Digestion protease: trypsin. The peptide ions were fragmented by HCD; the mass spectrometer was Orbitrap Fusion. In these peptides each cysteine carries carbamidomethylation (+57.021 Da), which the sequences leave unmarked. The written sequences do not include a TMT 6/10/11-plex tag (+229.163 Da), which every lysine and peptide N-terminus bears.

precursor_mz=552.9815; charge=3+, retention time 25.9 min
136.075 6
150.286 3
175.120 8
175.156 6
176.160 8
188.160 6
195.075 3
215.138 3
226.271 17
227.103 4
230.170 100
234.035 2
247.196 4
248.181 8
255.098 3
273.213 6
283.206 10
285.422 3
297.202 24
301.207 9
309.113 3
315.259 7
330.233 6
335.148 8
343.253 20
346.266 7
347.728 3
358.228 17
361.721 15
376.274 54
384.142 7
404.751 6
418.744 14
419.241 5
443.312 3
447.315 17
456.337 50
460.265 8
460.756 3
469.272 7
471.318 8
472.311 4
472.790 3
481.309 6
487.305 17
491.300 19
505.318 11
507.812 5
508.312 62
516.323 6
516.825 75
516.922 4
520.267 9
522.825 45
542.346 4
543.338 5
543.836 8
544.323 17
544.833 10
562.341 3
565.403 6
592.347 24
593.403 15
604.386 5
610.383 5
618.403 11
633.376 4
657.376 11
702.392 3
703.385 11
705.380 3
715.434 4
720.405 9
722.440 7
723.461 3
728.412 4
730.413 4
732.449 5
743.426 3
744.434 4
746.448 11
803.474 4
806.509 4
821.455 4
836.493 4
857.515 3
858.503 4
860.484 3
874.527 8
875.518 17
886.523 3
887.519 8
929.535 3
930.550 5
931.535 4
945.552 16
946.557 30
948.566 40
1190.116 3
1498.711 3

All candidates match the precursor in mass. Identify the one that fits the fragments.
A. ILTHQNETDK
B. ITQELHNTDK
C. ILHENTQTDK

C

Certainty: 99%
Assigned peaks: cleaved tag (230.170), y1 (376.274), b2 (456.337), b3(2+) (297.202), y3 (592.347), b1 (343.253), y2 (491.300), b3 (593.403), b4(2+) (361.721), b5(2+) (418.744), y4-NH3 (703.385), y4 (720.405), b6-H2O(2+) (460.265), b6(2+) (469.272), a1 (315.259), b4 (722.440), a3 (565.403), y5 (821.455), b5 (836.493), y4-H2O (702.392), b6-NH3(2+) (460.756)